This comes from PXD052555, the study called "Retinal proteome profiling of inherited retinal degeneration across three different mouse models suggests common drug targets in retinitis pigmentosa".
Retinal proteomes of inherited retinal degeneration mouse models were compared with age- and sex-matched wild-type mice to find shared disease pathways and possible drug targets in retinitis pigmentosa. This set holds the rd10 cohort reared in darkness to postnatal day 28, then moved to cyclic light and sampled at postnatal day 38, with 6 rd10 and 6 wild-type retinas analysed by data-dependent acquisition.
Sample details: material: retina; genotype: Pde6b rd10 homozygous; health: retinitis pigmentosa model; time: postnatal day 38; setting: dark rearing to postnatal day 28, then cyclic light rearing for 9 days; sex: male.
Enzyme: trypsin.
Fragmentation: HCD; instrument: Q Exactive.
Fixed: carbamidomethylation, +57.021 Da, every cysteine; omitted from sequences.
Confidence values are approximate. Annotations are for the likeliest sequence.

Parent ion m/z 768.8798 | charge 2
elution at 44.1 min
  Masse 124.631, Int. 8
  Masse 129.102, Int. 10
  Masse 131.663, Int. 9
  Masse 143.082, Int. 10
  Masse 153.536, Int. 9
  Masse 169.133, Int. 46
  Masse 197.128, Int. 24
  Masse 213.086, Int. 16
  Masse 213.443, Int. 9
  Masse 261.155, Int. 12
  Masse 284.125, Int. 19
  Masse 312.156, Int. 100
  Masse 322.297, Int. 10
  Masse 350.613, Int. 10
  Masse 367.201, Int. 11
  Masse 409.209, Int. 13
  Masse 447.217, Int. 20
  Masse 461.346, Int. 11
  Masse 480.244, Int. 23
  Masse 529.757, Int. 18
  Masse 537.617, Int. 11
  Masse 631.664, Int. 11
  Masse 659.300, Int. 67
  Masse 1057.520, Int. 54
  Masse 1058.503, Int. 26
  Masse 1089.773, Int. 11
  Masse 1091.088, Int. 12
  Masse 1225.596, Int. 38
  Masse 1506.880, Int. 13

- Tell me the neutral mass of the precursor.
  Neutral mass = 2 × (m/z − 1.00728) = 1535.745 Da.

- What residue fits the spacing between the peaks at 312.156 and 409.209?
  The spacing comes out at 97.053. That corresponds to proline (P), residue mass 97.053.

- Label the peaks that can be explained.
  y2 +NK 261.155
y4 +GE 447.217
y6 +PD 659.300
y10 1057.520
y12 +PA 1225.596
b2 +PV 197.128
b3 +D 312.156
b4 +P 409.209
b5 +A 480.244
y1-H2O 129.102
a2 169.133
DP internal 213.086
DPA internal 284.125

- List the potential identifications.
  PVDPAPTTVPDGENK
Confidence: confident, 99%